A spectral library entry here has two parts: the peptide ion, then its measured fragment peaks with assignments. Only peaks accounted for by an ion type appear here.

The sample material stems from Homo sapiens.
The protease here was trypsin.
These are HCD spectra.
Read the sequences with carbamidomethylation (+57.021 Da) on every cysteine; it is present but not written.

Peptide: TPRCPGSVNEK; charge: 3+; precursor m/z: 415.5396
102.055 (5) <imm. E>
129.102 (11) <y1-H2O>
130.086 (4) <y1-NH3>
147.113 (13) <y1>
171.114 (6) <a2>
244.092 (3) <internal-NE>
254.163 (6) <internal-PR>
258.124 (12) <b4 2+>
258.146 (7) <y2-H2O>
276.156 (8) <y2>
301.153 (3) <internal-SVN>
335.161 (4) <b6 2+>
365.692 (7) <y7 2+>
373.173 (4) <y3-NH3>
381.856 (19) <y10 3+>
390.198 (22) <y3>
476.232 (4) <b9-H2O 2+>
489.267 (11) <y4>
497.231 (4) <b4-H2O>
515.238 (22) <b4>
523.753 (14) <y9 2+>
563.274 (10) <y10-H2O 2+>
563.771 (13) <y10-NH3 2+>
568.265 (5) <internal-PRCPG>
572.281 (100) <y10 2+>
576.299 (25) <y5>
615.306 (4) <y6-H2O>
633.317 (17) <y6>
655.300 (5) <internal-PRCPGS>
730.375 (11) <y7>
Confidence: high, 99%

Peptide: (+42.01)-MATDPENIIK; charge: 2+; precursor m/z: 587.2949
104.053 (42) <imm. M>
129.102 (12) <y1-H2O>
130.086 (19) <y1-NH3>
145.097 (30) <internal-AT-CO>
146.063 (61) <a1>
147.113 (27) <y1>
155.081 (31) <internal-AT-H2O>
173.092 (10) <internal-AT>
174.058 (100) <b1>
189.087 (6) <internal-TD-CO>
199.071 (3) <internal-TD-H2O>
199.107 (3) <internal-PE-CO>
200.139 (2) <internal-NI-CO>
217.081 (8) <internal-TD>
227.102 (14) <internal-PE>
228.134 (8) <internal-NI>
244.092 (3) <internal-EN>
245.095 (37) <b2>
260.196 (15) <y2>
328.131 (6) <b3-H2O>
341.145 (48) <internal-PEN>
346.144 (2) <b3>
357.213 (33) <y6 2+>
373.279 (3) <y3>
443.162 (3) <b4-H2O>
454.229 (41) <internal-PENI>
456.173 (15) <internal-DPEN>
487.323 (13) <y4>
491.763 (6) <y9-H2O 2+>
567.310 (7) <internal-PENII>
616.365 (6) <y5>
713.419 (97) <y6>
828.441 (22) <y7>
929.494 (11) <y8>
982.522 (2) <y9-H2O>
983.503 (2) <y9-NH3>
1000.526 (13) <y9>
Confidence: high, 99%

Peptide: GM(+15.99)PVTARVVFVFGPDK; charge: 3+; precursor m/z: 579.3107
120.080 (14) <imm. F>
129.102 (9) <y1-H2O>
130.086 (6) <y1-NH3>
141.066 (5) <b2-CH4SO>
147.113 (16) <y1>
169.133 (13) <internal-PV-CO>
197.128 (3) <internal-PV>
205.064 (21) <b2>
262.139 (3) <y2>
359.193 (8) <y3>
416.214 (13) <y4>
511.295 (11) <y14 3+>
557.978 (13) <parent-CH4SO 3+>
563.286 (9) <y5>
668.370 (15) <y12 2+>
717.909 (15) <y13 2+>
766.435 (100) <y14 2+>
Confidence: high, 99%

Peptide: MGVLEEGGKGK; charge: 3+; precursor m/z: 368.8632
84.045 (18) <imm. E-H2O>
84.081 (44) <imm. K-NH3>
86.097 (80) <imm. L/I>
102.055 (32) <imm. E>
104.053 (87) <imm. M>
129.102 (100) <y1-H2O>
130.086 (7) <y1-NH3>
147.113 (13) <y1>
157.097 (20) <internal-GV>
161.074 (5) <a2>
185.165 (10) <internal-VL-CO>
186.124 (7) <y2-H2O>
189.069 (15) <b2>
204.134 (8) <y2>
213.160 (5) <internal-VL>
215.139 (15) <internal-LE-CO>
223.639 (6) <y5 2+>
243.133 (15) <internal-LE>
270.181 (8) <internal-GVL>
279.156 (10) <y6-H2O 2+>
288.137 (8) <b3>
332.227 (4) <y3>
343.677 (8) <y7-H2O 2+>
363.186 (3) <parent-NH3 3+>
372.187 (4) <internal-EGGK>
389.251 (6) <y4>
400.219 (4) <y8-H2O 2+>
409.225 (23) <y8 2+>
446.272 (31) <y5>
487.270 (9) <y10 2+>
557.305 (11) <y6-H2O>
575.315 (33) <y6>
686.348 (13) <y7-H2O>
704.356 (35) <y7>
817.441 (22) <y8>
Confidence: high, 99%